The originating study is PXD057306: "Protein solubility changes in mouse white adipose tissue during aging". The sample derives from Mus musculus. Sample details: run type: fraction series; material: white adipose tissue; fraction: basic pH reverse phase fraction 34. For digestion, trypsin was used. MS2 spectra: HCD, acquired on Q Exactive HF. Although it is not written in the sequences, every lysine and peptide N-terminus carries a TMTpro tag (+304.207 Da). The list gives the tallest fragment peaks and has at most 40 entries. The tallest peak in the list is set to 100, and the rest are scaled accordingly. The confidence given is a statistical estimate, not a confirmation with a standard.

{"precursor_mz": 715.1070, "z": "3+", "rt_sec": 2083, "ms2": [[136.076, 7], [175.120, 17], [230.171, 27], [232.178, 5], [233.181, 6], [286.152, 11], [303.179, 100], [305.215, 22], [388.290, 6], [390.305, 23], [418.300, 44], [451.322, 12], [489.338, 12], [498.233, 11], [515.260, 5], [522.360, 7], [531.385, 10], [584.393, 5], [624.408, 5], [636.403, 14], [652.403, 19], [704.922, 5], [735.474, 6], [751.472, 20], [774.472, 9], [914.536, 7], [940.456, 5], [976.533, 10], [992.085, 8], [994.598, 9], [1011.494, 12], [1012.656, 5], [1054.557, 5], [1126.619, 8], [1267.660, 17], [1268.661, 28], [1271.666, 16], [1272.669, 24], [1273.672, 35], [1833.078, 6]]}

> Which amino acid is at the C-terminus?
K, lysine.

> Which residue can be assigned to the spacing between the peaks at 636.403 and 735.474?
Spacing 99.071 -> valine (V), residue mass 99.068.

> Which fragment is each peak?
305.22 = cleaved tag | 390.31 = a1 | 418.30 = b1 | 451.32 = y1 | 522.36 = y2 | 531.39 = b2 | 584.39 = y5^2 | 636.40 = y3 | 704.92 = b7^2 | 735.47 = y4 | 774.47 = b4 | 976.53 = b6

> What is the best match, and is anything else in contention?
IIQDSDKVNAK
Confidence: 0.99

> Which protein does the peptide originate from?
Dedicator of cytokinesis protein 11 (Dock11, A2AF47), residues 1814 to 1824.